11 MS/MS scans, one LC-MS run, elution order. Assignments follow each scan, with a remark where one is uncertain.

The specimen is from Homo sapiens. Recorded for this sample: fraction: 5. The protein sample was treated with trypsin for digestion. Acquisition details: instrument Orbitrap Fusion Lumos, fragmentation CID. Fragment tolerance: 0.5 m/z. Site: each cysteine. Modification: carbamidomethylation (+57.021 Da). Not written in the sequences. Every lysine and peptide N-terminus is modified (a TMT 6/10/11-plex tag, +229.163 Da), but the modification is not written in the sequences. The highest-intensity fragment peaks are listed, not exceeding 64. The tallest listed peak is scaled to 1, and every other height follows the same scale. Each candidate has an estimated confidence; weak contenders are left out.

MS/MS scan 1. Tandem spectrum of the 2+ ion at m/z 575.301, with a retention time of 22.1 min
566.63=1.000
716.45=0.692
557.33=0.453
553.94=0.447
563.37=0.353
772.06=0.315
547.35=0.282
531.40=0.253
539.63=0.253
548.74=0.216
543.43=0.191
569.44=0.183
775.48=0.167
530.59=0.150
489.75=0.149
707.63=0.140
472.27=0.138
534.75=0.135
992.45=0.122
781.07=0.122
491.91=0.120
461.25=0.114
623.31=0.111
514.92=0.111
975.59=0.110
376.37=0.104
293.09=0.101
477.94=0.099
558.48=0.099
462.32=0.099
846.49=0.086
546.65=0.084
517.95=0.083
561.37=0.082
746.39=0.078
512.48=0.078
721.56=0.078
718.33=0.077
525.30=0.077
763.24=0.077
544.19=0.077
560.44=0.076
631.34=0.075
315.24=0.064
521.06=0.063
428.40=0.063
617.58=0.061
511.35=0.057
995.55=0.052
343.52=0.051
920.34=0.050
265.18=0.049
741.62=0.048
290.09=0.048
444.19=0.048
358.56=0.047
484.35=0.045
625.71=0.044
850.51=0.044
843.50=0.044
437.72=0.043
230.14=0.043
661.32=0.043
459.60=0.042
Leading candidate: LESSEAER - low
Marked peaks: 315.24 a1, 472.27 b2, 531.40 a3, 566.63 p-H2O^2, 661.32 y6-NH3, 775.48 b5, 846.49 b6, 975.59 b7

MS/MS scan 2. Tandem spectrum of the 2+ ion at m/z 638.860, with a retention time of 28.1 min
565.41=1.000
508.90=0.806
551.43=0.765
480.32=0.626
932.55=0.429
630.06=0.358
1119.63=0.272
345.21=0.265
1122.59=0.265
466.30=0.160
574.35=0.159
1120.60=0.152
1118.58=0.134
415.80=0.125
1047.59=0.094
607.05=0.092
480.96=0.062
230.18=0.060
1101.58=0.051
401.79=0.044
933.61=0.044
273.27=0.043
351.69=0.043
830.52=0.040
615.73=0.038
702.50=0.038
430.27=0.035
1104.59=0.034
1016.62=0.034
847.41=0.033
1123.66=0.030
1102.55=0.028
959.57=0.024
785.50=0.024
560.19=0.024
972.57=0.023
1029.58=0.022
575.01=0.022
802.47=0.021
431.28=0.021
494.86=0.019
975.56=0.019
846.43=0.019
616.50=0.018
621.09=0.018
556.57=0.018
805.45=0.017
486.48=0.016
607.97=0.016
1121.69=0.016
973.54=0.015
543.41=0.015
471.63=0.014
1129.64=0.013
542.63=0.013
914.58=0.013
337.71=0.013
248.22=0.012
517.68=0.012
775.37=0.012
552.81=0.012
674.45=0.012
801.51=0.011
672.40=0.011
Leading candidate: DKQEGIE - fairly high
Modifications: only the fixed ones | Theoretical neutral mass: 1275.7076 Da
Marked peaks: 345.21 b1, 480.32 b4^2, 508.90 b5^2, 565.41 b6^2, 630.06 p-H2O^2, 702.50 b2, 802.47 a3, 830.52 b3, 932.55 y6, 933.61 y6 iso1, 959.57 b4, 1016.62 b5, 1101.58 a6

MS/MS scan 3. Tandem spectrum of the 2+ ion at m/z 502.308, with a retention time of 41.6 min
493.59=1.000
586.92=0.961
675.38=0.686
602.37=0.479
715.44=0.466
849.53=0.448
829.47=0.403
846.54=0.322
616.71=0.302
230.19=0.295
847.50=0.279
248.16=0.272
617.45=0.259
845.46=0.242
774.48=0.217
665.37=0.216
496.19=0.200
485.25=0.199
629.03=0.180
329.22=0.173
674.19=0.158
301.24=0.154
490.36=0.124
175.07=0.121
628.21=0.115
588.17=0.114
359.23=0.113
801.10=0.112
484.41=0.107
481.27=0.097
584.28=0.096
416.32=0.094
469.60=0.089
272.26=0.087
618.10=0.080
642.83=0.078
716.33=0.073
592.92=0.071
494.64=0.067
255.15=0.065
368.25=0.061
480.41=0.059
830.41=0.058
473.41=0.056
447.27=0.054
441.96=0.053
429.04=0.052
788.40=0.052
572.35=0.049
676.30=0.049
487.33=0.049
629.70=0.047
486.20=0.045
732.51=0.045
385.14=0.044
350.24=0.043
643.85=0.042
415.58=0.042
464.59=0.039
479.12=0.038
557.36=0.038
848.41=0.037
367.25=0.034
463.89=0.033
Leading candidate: VSSVLNR - medium
Marked peaks: 175.07 y1, 301.24 a1, 329.22 b1, 385.14 y3-NH3, 416.32 b2, 485.25 b3-H2O, 486.20 b3-H2O iso1, 493.59 p-H2O^2, 584.28 b4-H2O, 602.37 b4, 675.38 y6, 676.30 y6 iso1, 715.44 b5, 716.33 b5 iso1, 829.47 b6, 830.41 b6 iso1

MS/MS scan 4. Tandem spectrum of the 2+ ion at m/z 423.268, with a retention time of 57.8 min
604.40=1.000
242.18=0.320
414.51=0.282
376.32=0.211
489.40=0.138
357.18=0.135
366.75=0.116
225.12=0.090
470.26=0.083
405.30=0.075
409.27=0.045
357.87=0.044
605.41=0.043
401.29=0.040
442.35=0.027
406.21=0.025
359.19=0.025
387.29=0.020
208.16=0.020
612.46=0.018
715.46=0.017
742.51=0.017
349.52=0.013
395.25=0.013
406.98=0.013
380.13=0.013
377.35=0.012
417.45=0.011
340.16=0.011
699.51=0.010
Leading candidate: unknown

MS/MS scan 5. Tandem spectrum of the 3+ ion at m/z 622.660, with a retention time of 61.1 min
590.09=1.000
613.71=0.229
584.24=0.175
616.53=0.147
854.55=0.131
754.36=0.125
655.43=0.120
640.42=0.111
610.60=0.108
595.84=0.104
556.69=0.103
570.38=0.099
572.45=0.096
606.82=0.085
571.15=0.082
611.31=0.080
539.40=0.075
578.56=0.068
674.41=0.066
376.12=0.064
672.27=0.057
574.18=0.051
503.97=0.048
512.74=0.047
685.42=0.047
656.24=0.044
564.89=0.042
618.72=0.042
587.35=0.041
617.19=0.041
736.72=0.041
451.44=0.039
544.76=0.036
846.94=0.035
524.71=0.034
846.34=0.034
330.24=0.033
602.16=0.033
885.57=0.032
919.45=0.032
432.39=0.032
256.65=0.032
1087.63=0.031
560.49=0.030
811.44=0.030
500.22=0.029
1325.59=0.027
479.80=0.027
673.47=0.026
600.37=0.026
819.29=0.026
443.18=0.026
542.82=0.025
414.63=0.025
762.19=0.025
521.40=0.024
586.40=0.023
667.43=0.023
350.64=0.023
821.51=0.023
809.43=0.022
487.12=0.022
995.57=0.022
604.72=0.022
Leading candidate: GRS(+79.97)FAGNLNTYK - high
Modifications: phosphorylation on S3 | Theoretical neutral mass: 1864.9602 Da
Marked peaks: 256.65 b3-H3PO4^2, 330.24 b4-H3PO4^2, 451.44 b7-H3PO4^2, 500.22 b7^2, 539.40 y2, 556.69 b8^2, 564.89 b9-H3PO4^2, 590.09 p-H3PO4^3, 610.60 b3, 613.71 b9^2, 640.42 y3, 655.43 b10-H2O^2, 754.36 y4, 811.44 b5-NH3, 885.57 b6

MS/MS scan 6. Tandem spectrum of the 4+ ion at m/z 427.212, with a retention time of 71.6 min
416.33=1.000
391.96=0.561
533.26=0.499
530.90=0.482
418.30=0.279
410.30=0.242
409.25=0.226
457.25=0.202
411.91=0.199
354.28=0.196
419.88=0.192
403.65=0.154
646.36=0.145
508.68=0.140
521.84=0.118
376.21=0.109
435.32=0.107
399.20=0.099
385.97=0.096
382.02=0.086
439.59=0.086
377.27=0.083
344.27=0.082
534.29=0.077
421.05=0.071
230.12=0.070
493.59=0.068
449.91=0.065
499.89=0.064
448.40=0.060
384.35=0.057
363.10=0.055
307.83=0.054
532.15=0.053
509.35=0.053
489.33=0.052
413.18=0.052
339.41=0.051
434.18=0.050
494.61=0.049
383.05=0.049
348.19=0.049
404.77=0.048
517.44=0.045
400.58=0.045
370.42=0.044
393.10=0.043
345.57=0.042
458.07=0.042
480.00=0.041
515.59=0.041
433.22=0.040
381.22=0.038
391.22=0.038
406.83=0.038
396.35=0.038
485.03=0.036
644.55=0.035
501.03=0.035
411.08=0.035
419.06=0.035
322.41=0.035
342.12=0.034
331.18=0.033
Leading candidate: no reliable match

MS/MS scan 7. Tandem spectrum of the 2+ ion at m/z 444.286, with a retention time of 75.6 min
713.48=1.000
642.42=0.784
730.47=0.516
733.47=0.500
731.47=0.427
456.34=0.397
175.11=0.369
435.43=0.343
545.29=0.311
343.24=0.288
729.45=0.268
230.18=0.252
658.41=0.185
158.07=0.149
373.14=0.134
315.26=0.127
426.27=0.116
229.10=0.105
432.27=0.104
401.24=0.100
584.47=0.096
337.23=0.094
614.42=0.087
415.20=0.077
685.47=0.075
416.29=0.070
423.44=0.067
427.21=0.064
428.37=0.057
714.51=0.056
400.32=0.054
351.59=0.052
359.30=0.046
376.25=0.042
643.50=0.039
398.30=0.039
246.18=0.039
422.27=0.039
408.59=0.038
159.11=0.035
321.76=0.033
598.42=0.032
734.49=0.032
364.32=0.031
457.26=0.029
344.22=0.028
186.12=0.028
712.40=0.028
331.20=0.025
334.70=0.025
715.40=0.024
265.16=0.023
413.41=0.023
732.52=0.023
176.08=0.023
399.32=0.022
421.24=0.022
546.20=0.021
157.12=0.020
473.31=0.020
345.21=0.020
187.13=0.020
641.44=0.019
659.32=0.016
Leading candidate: unknown

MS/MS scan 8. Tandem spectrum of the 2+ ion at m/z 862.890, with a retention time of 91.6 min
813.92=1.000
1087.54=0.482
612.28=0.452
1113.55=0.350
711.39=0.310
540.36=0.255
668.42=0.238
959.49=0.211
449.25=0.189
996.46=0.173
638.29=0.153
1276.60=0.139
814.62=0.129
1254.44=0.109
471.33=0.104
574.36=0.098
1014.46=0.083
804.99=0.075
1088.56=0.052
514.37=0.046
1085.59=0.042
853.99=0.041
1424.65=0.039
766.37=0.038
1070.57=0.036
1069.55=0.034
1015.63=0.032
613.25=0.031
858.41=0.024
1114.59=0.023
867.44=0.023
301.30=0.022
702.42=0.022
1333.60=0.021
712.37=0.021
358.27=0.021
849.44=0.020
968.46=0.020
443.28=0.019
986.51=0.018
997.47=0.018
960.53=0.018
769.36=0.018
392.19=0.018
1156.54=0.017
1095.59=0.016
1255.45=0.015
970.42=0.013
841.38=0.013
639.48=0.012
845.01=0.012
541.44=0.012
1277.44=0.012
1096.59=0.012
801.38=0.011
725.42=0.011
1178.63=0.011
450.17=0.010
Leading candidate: QTDHRMAGQS(+79.97)ER - low
Marked peaks: 358.27 b1, 471.33 y3, 574.36 b3, 638.29 y5-H2O, 639.48 y5-H2O iso1, 711.39 b4, 712.37 b4 iso1, 813.92 p-H3PO4^2, 849.44 b5-H2O, 853.99 p-H2O^2, 858.41 y7, 867.44 b5, 996.46 y8-H2O, 1014.46 y8, 1015.63 y8 iso1, 1069.55 b7

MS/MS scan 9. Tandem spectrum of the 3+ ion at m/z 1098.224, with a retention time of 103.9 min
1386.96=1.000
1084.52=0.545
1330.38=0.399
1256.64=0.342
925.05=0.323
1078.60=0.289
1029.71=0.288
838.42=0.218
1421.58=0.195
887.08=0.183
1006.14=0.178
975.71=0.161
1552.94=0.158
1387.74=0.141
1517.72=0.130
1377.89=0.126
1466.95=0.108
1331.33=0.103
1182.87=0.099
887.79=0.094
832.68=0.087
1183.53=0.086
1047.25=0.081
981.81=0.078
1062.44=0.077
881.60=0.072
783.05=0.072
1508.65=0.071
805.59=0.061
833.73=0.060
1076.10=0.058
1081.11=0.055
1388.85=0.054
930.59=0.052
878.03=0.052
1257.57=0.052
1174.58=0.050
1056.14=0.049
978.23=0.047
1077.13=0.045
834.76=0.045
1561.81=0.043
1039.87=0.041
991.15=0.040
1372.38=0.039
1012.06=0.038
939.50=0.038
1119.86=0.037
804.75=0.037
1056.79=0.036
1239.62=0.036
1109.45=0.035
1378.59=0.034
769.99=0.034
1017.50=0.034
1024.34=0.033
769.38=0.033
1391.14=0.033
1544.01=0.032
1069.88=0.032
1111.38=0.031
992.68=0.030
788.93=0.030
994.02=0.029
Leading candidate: not identified

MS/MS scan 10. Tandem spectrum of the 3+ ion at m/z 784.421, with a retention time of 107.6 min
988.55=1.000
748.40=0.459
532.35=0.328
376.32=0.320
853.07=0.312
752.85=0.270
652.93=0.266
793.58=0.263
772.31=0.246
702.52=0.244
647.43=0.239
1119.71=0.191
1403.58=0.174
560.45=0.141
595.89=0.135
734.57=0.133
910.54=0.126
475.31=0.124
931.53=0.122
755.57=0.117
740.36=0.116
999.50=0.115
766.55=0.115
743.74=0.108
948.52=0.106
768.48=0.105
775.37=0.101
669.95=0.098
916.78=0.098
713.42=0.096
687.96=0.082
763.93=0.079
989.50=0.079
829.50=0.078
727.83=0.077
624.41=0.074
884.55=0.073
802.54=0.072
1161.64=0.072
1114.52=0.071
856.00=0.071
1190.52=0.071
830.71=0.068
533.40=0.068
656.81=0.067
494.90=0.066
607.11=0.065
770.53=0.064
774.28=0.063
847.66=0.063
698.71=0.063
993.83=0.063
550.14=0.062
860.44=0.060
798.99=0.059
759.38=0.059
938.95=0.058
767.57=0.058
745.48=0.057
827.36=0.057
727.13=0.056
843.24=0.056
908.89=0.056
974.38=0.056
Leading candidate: no confident match

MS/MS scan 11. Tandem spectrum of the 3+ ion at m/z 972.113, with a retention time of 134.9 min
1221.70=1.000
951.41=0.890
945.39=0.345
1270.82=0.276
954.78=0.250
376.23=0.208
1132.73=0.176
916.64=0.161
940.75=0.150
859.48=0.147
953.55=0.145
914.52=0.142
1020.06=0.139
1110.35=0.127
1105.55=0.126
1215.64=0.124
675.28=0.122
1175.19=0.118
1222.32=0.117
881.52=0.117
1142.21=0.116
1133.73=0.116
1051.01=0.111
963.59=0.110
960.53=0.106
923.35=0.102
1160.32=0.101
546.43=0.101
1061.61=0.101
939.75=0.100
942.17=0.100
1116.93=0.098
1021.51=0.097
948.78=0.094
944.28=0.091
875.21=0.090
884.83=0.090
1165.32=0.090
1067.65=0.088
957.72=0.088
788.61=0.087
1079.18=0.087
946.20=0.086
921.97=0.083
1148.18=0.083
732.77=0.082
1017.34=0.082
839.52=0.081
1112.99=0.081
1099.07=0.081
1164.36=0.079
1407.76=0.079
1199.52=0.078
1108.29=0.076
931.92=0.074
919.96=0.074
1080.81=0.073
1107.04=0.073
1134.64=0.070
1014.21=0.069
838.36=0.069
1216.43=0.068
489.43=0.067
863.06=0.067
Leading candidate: DPDMAMEICATDAVDDMEEGLK - fairly high
Modifications: only the fixed ones | Theoretical neutral mass: 2913.3158 Da
Marked peaks: 376.23 y1, 489.43 y2, 546.43 y3, 675.28 y4, 732.77 b11^2, 948.78 y15^2, 1132.73 b8, 1133.73 b8 iso1